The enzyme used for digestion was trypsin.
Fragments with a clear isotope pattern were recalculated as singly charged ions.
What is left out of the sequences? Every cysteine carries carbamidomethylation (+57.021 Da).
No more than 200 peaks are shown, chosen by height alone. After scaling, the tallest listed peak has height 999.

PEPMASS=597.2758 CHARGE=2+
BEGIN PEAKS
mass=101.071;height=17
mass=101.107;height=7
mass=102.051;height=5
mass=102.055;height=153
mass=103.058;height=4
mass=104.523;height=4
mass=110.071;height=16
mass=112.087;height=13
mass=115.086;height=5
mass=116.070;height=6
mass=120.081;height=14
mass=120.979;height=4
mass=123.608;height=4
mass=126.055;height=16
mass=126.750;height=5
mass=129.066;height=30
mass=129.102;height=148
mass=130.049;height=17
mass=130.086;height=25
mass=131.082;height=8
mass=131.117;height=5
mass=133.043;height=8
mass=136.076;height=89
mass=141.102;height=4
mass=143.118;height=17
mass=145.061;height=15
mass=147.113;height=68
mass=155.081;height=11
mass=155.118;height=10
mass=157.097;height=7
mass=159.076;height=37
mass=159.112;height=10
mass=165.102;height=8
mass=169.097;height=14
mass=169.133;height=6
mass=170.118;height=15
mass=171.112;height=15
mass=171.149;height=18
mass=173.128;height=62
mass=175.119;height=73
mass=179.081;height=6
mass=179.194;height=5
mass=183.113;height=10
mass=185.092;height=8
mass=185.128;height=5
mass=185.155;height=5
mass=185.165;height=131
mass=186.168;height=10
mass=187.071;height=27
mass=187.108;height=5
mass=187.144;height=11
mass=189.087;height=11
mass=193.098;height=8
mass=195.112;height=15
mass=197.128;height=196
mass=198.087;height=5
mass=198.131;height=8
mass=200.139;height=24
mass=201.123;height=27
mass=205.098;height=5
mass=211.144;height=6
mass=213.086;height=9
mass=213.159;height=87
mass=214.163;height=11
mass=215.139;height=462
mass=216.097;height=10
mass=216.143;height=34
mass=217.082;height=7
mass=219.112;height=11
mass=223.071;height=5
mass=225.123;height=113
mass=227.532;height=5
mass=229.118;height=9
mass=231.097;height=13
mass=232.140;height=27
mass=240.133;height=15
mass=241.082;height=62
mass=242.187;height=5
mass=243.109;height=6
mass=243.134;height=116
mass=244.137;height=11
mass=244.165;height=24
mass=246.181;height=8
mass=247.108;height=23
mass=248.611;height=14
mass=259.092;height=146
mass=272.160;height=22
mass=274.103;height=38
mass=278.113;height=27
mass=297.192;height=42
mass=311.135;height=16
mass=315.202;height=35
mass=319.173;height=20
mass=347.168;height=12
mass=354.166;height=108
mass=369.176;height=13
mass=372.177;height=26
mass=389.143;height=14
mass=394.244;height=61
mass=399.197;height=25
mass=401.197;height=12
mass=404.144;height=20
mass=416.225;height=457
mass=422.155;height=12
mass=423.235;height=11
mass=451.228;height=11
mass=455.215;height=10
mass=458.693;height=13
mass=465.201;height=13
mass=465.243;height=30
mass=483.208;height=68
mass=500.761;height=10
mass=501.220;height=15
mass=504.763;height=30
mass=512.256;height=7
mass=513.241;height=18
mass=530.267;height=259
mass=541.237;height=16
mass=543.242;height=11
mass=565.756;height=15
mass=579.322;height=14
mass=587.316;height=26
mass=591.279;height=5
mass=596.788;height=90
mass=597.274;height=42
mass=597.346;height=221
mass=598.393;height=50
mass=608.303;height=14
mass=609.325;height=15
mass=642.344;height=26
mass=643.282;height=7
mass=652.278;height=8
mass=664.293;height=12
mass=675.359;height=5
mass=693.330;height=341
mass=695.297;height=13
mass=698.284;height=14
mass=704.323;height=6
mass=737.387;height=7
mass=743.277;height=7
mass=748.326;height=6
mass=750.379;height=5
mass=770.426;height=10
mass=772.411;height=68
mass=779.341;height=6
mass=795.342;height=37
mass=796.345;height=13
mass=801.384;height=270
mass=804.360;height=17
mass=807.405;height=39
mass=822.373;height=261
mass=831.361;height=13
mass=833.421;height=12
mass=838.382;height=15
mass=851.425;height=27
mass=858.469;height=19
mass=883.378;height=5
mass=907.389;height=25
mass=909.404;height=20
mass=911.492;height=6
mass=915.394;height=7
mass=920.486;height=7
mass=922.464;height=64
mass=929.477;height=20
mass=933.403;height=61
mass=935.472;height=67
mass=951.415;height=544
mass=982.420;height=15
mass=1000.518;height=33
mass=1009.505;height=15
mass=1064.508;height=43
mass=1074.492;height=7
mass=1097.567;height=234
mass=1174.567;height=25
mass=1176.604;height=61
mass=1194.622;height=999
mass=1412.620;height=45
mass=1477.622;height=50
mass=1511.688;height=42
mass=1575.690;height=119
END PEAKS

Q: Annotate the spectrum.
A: 175.119 = y1; 232.140 = y2; 319.173 = y3; 416.225 = y4; 530.267 = y5; 693.330 = y6; 347.168 = y6^2+; 822.373 = y7; 951.415 = y8; 1064.508 = y9; 243.134 = b2; 372.177 = b3; 501.220 = b4; 399.197 = y4-17; 512.256 = y5-18; 513.241 = y5-17; 804.360 = y7-18; 933.403 = y8-18; 225.123 = b2-18; 354.166 = b3-18; 483.208 = b4-18; 102.055 = a1; 215.139 = a2; 597.274 = parent^2+; 145.061 = SG internal; 157.097 = PS-28 internal; 185.092 = PS internal; 231.097 = EE-28 internal; 241.082 = EE-18 internal; 259.092 = EE internal; 278.113 = YN internal; 404.144 = EEY-18 internal; 422.155 = EEY internal; 112.087 = imm. R-17; 136.076 = imm. Y; 103.058 = a1 isotope; 216.143 = a2 isotope; 244.137 = b2 isotope

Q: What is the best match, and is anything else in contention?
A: EIEEYNPSGR
Certainty: 0.99

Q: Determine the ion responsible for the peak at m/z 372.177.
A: m/z 372.177 is assigned as b3, that is, the first 3 residues (EIE), charge 1+.